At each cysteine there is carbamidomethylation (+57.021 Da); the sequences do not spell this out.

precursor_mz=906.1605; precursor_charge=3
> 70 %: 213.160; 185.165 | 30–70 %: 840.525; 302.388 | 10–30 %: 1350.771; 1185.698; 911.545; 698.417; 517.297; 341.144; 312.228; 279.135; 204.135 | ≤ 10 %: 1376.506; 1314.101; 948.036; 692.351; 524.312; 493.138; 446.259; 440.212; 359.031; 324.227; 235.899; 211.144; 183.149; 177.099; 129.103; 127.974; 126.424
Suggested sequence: VLVADNAAYAHQLPENVAPLIAELGK (90%)
Modified residues: none; Molecular formula: C123H198N32O37; Explained intensity: 70%; Observed mass: 2715.460 Da; Order taken from the database: V1-L2, A4-L13, P14-V17, P19-I21, E23-L24, G25-K26
Fragment annotation: b2 (213.16), a2 (185.17), y8 (840.53), y9 (911.55), b3 (312.23), int. PEN (341.14), y5 (517.30), y13 (1350.77), y2 (204.14), int. PENV (440.21), int. PLI (324.23), int. LP (211.14), y4 (446.26), int. LP-CO (183.15), y1-H2O (129.10)

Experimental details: Protease for the digest: trypsin. Mass spectrometer: Orbitrap Fusion. These are deconvoluted peaks, so an ion of higher charge, the precursor included, can appear at its 1+ m/z.